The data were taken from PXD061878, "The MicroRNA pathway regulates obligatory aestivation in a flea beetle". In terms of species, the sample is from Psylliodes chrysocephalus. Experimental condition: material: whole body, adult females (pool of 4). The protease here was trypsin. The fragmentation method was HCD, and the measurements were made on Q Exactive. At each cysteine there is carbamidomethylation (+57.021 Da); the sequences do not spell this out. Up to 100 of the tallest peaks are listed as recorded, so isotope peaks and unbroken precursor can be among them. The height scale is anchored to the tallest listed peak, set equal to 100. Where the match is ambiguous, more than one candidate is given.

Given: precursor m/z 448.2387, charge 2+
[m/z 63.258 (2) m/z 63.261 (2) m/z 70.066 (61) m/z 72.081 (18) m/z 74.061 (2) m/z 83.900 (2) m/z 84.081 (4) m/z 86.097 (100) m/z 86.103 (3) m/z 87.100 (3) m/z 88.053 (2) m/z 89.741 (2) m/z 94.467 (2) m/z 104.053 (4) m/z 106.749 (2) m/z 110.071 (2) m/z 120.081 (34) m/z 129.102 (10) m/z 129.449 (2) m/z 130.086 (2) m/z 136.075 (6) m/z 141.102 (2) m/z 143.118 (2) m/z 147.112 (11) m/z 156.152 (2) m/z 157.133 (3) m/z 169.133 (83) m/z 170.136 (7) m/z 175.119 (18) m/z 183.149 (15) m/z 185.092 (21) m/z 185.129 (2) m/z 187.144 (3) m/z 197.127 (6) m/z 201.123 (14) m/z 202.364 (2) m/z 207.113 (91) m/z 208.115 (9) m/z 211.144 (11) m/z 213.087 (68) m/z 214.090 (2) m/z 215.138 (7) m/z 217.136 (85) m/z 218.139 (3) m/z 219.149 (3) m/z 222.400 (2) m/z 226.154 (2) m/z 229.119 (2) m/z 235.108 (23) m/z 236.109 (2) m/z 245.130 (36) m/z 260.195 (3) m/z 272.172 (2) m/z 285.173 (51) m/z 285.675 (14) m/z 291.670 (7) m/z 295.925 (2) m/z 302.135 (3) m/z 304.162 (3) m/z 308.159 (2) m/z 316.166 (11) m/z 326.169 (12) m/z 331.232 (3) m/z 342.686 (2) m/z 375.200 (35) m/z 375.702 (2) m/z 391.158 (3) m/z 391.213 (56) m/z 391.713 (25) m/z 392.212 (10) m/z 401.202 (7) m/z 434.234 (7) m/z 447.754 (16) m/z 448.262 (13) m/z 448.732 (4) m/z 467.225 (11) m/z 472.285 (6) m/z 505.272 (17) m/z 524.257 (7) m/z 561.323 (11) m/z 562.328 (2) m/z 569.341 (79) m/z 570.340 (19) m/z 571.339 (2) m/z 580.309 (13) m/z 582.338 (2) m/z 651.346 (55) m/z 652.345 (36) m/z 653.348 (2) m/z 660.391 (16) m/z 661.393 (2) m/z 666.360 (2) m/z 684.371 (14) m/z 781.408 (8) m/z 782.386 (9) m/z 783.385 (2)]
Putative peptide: LMALYER
Posterior probability: 99%
Molecular formula: C40H66N10O11S | Error: -0.5 ppm | Matched intensity: 28% | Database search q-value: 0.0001 | Protein match: Acetyl-CoA carboxylase (PSYICH_LOCUS350, A0A9P0CJ11) | Residues: 994-1000 | Protein's organism: Psylliodes chrysocephalus
Ions assigned: immonium L/I = 86.097, immonium L/I+i = 87.100, immonium M = 104.053, immonium Y = 136.075, y_1 = 175.119, a_2 = 217.136, a_2+i = 218.139, b_2 = 245.130, y_2 = 304.162, b_3 = 316.166, y_3 = 467.225, y_4 = 580.309, y_5 = 651.346, y_5+i = 652.345, y_5+2i = 653.348, y_6 = 782.386, y_6+i = 783.385
Looks chimeric with: LPDPSLPR [z=2] - b_2 = 211.144, y_2 = 272.172, b_3 = 326.169, y_4 = 472.285, y_5 = 569.341, y_6 = 684.371